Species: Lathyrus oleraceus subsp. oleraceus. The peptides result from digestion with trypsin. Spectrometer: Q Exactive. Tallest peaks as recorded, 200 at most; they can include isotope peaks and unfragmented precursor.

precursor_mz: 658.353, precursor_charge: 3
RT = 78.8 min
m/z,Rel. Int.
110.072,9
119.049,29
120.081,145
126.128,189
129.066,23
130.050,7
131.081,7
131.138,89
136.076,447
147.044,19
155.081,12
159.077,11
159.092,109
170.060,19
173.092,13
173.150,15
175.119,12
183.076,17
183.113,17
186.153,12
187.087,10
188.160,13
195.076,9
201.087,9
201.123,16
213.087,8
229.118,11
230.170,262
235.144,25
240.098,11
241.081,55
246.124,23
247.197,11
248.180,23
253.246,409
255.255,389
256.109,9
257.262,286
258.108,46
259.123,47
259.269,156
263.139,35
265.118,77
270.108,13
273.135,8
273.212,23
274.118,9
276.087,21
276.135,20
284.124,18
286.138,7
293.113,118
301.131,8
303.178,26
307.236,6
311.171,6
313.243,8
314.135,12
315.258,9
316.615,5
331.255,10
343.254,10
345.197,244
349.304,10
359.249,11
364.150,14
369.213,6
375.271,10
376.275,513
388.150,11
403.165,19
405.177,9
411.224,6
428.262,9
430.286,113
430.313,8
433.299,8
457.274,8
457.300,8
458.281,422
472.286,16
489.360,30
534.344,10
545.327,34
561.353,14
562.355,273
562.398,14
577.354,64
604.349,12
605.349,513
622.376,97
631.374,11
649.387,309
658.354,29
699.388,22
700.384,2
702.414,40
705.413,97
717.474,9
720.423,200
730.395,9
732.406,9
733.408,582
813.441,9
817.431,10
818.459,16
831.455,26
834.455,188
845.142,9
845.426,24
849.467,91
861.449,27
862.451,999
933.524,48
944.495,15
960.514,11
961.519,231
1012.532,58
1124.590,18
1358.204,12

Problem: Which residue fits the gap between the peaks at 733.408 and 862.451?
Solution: The gap comes to 129.043. The residue that fits is glutamate (E), residue mass 129.043.

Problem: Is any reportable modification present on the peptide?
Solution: Yes, this peptide carries a TMT 6/10/11-plex tag on the N-terminus and a TMT 6/10/11-plex tag on K12.

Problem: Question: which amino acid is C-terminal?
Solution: Lysine, K.

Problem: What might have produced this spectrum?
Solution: [TMT6plex]-DIFQEVYEASWK[TMT6plex] (almost certain)

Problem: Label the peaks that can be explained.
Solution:
imm(F) 120.081
reporter 126.128
int. AS-CO 131.081
reporter 131.138
imm(Y) 136.076
int. AS 159.077
imm(W) 159.092
int. EA-CO 173.092
int. EA-H2O 183.076
int. EA 201.087
int. EV-CO 201.123
int. EV 229.118
whole tag 230.170
int. VY-CO 235.144
int. QE-H2O 240.098
int. SW-CO 246.124
int. SW-H2O 256.109
int. QE 258.108
int. VY 263.139
int. YE-CO 265.118
int. SW 274.118
int. FQ 276.135
int. YE 293.113
b1 345.197
y1-NH3 359.249
int. YEA 364.150
y1 376.275
int. FQE 405.177
a2 430.286
b2 458.281
y2-NH3 545.327
y2 562.355
a3 577.354
b3 605.349
y3-H2O 631.374
y3 649.387
prec^3+ 658.354
y4-H2O 702.414
a4 705.413
y4 720.423
b4 733.408
y5-H2O 831.455
a5 834.455
b5-NH3 845.426
y5 849.467
b5 862.451
a6 933.524
b6-NH3 944.495
b6 961.519
y6 1012.532
b7 1124.590

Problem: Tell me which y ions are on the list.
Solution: y1, y2, y3, y4, y5 and y6.

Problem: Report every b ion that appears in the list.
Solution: b1, b2, b3, b4, b5, b6 and b7.